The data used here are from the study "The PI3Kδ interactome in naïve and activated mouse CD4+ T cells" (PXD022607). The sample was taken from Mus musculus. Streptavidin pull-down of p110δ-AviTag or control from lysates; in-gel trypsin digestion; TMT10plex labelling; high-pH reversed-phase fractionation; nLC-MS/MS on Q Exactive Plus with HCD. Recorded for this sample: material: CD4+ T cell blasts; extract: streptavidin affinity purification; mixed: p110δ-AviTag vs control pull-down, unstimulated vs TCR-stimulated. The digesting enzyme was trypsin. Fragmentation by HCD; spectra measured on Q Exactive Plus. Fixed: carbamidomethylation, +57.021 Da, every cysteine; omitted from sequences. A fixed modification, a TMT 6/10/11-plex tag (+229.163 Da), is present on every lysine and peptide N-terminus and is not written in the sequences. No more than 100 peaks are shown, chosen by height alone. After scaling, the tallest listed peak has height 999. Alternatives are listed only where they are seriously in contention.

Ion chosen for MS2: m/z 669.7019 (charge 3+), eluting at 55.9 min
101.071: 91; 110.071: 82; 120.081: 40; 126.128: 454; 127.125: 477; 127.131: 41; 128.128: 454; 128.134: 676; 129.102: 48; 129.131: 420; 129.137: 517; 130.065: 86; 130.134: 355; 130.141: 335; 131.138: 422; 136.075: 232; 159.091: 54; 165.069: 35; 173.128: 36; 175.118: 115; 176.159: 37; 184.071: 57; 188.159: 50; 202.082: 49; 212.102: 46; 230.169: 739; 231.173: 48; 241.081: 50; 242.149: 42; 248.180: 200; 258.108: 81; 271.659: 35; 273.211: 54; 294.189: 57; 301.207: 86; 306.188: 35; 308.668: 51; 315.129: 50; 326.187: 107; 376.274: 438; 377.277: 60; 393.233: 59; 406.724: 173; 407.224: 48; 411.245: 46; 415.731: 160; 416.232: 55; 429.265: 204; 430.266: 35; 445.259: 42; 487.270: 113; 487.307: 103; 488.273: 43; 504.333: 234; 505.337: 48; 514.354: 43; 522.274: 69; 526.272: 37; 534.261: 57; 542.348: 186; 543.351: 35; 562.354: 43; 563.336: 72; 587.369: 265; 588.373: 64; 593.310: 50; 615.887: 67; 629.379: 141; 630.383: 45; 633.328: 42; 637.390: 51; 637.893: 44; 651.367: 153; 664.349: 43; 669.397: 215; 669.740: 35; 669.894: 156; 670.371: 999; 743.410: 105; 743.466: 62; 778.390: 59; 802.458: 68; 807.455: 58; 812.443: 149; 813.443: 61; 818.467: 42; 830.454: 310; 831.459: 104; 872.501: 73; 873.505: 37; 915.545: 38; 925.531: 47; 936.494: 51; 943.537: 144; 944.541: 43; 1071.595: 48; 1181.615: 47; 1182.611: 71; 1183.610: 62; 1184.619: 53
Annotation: y1 = 376.27, y2 = 504.33, y3 = 651.37, y3²⁺ = 326.19, y5 = 807.46, y6 = 936.49, b1 = 301.21, b2 = 429.27, b3 = 542.35, b4 = 629.38, b6 = 830.45, b7 = 943.54, b8 = 1071.60, y2-NH3 = 487.31, y3-CH4SO = 587.37, y3-CH4SO²⁺ = 294.19, y6-CH4SO = 872.50, b6-H2O = 812.44, b7-H2O = 925.53, a1 = 273.21, a3 = 514.35, a6 = 802.46, a7 = 915.55, internal-QEG = 315.13, Imm-Q = 101.07, cleaved tag = 230.17, reporter = 126.13, reporter = 127.13, reporter = 127.13, reporter = 128.13, reporter = 128.13, reporter = 129.13, reporter = 129.14, reporter = 130.13, reporter = 130.14, reporter = 131.14, cleaved tag M+1 = 231.17, y1 M+1 = 377.28, b2 M+1 = 430.27, y2 M+1 = 505.34, b3 M+1 = 543.35, y3-CH4SO M+1 = 588.37, b4 M+1 = 630.38, b6-H2O M+1 = 813.44, b6 M+1 = 831.46, y6-CH4SO M+1 = 873.51, b7 M+1 = 944.54
Assignment: AQLSNSLQEGVM[Oxidation]QK
Confidence: firm
Modifications: oxidation on M12
Mass error: -1.7 ppm
Matched intensity: 65%
Backbone bonds with an ion: 11 of 13
Protein match: Histone-lysine N-methyltransferase NSD2 (Nsd2, Q8BVE8)
Protein positions: 51-64
Protein's organism: Mus musculus
Measured neutral mass: 2006.084 Da